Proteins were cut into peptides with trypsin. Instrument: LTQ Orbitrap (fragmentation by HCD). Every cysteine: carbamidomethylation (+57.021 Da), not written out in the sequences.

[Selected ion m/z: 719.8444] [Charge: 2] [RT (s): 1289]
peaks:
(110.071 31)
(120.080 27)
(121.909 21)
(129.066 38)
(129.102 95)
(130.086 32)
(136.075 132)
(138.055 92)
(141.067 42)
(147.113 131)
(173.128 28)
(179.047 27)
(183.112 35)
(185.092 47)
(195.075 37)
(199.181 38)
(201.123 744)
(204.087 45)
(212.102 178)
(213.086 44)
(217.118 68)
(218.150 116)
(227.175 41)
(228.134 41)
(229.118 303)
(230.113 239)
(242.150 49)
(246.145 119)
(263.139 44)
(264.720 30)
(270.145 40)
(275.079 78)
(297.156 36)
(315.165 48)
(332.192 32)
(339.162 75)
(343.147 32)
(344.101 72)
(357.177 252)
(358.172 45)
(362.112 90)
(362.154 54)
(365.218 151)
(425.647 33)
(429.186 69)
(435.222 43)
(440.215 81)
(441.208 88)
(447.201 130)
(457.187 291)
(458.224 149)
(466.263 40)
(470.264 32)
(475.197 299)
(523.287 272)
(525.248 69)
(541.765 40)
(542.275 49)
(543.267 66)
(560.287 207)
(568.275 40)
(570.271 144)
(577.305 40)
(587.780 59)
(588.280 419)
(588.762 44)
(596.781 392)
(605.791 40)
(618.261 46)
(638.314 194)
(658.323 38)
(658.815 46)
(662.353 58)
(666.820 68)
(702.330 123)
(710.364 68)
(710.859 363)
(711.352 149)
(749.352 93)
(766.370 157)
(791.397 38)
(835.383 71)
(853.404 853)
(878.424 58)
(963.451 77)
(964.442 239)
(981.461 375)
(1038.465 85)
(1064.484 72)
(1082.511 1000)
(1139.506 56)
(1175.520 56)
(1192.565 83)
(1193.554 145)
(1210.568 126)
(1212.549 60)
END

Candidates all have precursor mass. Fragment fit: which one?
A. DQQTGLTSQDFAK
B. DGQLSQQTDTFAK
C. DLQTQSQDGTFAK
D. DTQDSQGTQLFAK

C

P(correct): 99%
Peaks accounted for: {"y1": 147.113, "y2": 218.150, "y3": 365.218, "y4": 466.263, "y5": 523.287, "y6": 638.314, "y7": 766.370, "y8": 853.404, "y9": 981.461, "y10": 1082.511, "y11": 1210.568, "y11++": 605.791, "b2": 229.118, "b3": 357.177, "b4": 458.224, "y1-H2O": 129.102, "y1-NH3": 130.086, "y7-NH3": 749.352, "y9-H2O": 963.451, "y9-NH3": 964.442, "y11-H2O": 1192.565, "y11-H2O++": 596.781, "b3-H2O": 339.162, "b4-H2O": 440.215, "b5-H2O": 568.275, "a2": 201.123, "int. QT-H2O": 212.102, "int. QT": 230.113, "int. LQ": 242.150, "int. QTQ": 358.172, "immonium F": 120.080}